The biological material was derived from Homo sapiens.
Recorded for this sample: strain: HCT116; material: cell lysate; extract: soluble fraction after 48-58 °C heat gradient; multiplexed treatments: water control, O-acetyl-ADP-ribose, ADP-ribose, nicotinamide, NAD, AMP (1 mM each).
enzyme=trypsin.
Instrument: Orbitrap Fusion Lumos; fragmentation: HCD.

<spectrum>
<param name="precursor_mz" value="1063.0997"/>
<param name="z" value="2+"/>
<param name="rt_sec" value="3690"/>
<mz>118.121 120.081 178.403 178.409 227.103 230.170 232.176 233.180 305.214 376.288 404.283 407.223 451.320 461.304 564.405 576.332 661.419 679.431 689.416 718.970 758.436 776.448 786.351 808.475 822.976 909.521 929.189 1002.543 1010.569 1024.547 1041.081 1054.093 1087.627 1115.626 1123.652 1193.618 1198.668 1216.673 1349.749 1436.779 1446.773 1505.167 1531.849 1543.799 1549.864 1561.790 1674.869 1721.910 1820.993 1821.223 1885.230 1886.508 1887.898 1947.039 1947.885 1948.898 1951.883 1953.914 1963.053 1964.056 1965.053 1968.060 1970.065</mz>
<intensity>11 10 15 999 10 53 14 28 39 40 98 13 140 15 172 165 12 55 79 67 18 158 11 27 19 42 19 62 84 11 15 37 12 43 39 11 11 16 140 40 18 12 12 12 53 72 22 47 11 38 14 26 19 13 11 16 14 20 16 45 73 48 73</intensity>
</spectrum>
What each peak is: 451.32 = y1 +K[TMTpro], 564.41 = y2 +I, 679.43 = y3 +D, 808.48 = y4 +E, 909.52 = y5 +T, 1010.57 = y6 +T, 1123.65 = y7 +I, 1349.75 = y9 +PE, 1436.78 = y10 +S, 1549.86 = y11 +L, 1721.91 = y13 +GD, 404.28 = b1 +[TMTpro]-V, 461.30 = b2 +G, 576.33 = b3 +D, 689.42 = b4 +L, 776.45 = b5 +S, 1002.54 = b7 +PE, 1115.63 = b8 +I, 1216.67 = b9 +T, 1446.77 = b11 +TE, 1561.79 = b12 +D, 1674.87 = b13 +I, 661.42 = y3-H2O, 1531.85 = y11-H2O, 758.44 = b5-H2O, 1198.67 = b9-H2O, 376.29 = a1, 1087.63 = a8, 1054.09 = precursor-H2O++, 227.10 = internal PE, 305.21 = cleaved tag
Proposed peptides:
#1 [TMTpro]-VGDLSPEITTEDIK[TMTpro] [99%]
Error: +1.8 ppm
Bonds covered: 12 of 13
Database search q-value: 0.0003
Measured neutral mass: 2124.185 Da
Termini: one end was not made by the enzyme
Residues whose order the peaks leave open: P6-E7